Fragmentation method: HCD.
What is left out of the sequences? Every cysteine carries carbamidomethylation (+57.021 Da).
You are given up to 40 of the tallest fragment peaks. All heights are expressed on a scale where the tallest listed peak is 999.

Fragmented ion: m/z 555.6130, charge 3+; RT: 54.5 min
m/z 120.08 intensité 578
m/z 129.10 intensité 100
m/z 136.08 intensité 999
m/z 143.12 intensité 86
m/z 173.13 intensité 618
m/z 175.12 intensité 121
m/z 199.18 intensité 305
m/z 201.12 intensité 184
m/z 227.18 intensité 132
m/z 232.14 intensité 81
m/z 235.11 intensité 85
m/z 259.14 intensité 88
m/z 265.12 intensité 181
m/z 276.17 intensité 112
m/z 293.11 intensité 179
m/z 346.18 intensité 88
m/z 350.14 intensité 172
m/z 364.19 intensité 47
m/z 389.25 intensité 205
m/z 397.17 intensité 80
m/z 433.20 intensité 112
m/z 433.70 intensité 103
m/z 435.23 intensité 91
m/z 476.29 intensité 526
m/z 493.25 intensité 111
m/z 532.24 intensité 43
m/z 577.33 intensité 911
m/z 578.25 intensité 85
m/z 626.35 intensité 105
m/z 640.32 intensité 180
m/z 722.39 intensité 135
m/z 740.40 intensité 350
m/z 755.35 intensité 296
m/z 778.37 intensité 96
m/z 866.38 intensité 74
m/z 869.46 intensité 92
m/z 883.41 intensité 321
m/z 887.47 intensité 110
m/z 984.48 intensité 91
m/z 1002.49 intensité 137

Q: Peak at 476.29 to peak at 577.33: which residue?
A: Observed 101.04, residue mass 101.05, matched to threonine (T).

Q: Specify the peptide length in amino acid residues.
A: 14 amino acid residues.

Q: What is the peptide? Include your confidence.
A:
- SLYEGIDFYTSITR: 0.99

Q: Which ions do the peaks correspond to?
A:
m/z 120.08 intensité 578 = F immonium
m/z 129.10 intensité 100 = unknown
m/z 136.08 intensité 999 = Y immonium
m/z 143.12 intensité 86 = unknown
m/z 173.13 intensité 618 = a2
m/z 175.12 intensité 121 = y1
m/z 199.18 intensité 305 = unknown
m/z 201.12 intensité 184 = b2
m/z 227.18 intensité 132 = unknown
m/z 232.14 intensité 81 = unknown
m/z 235.11 intensité 85 = unknown
m/z 259.14 intensité 88 = y2-17
m/z 265.12 intensité 181 = int YT
m/z 276.17 intensité 112 = y2
m/z 293.11 intensité 179 = int YE
m/z 346.18 intensité 88 = b3-18
m/z 350.14 intensité 172 = int YEG
m/z 364.19 intensité 47 = b3
m/z 389.25 intensité 205 = y3
m/z 397.17 intensité 80 = unknown
m/z 433.20 intensité 112 = unknown
m/z 433.70 intensité 103 = unknown
m/z 435.23 intensité 91 = y7-18^2
m/z 476.29 intensité 526 = y4
m/z 493.25 intensité 111 = unknown
m/z 532.24 intensité 43 = b5-18
m/z 577.33 intensité 911 = y5
m/z 578.25 intensité 85 = unknown
m/z 626.35 intensité 105 = unknown
m/z 640.32 intensité 180 = unknown
m/z 722.39 intensité 135 = y6-18
m/z 740.40 intensité 350 = y6
m/z 755.35 intensité 296 = unknown
m/z 778.37 intensité 96 = b7
m/z 866.38 intensité 74 = unknown
m/z 869.46 intensité 92 = y7-18
m/z 883.41 intensité 321 = unknown
m/z 887.47 intensité 110 = y7
m/z 984.48 intensité 91 = y8-18
m/z 1002.49 intensité 137 = y8